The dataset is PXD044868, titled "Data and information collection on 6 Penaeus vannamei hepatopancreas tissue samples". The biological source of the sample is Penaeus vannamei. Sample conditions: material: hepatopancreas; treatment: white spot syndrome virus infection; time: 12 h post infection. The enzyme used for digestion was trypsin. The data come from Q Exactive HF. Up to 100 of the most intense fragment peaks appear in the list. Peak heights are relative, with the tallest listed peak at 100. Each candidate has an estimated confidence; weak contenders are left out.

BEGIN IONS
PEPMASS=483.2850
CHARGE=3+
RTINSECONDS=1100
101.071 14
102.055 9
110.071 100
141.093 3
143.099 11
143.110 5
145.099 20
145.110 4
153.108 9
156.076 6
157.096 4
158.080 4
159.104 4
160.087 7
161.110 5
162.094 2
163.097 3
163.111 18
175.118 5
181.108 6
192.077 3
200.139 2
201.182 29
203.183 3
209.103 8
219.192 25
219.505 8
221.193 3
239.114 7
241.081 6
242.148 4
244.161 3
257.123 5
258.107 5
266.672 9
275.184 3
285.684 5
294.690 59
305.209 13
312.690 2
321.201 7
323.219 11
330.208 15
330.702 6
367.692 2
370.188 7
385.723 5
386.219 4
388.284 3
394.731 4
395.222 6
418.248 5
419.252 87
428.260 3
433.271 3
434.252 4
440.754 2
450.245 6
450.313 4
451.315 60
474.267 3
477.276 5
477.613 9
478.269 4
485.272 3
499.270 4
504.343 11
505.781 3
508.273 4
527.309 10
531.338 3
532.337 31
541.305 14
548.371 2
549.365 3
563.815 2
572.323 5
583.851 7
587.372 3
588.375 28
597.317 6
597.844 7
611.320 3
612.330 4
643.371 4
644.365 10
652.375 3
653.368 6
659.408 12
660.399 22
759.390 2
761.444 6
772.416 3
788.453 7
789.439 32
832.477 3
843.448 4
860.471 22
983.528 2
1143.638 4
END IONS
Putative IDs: {"[+304.2054]-NIQEAHK[+304.2054]": "99%"}
Modified residues: an iTRAQ 8-plex tag on the N-terminus and an iTRAQ 8-plex tag on K7 | Chemical formula: C49[13C]14H106N18[15N]2O18 | Mass error: -5.0 ppm | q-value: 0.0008 | Precursor neutral mass: 1446.833 Da | Stretches of unproven order: none
Ions assigned: imm Q = 101.071; imm E = 102.055; imm H = 110.071; AH-CO internal = 181.108; AH internal = 209.103; IQ internal = 242.148; QE internal = 258.107; y2++ = 294.690; cleaved tag = 305.209; y3++ = 330.208; y4-H2O++ = 385.723; y4-NH3++ = 386.219; y4++ = 394.731; b1 = 419.252; y5-NH3++ = 450.245; y1 = 451.315; p-H2O+++ = 477.276; p-NH3+++ = 477.613; b6++ = 499.270; a2 = 504.343; b2 = 532.337; y2 = 588.375; b3-NH3 = 643.371; y3 = 659.408; b3 = 660.399; a4 = 761.444; b4-NH3 = 772.416; y4 = 788.453; b4 = 789.439; a5 = 832.477; b5-NH3 = 843.448; b5 = 860.471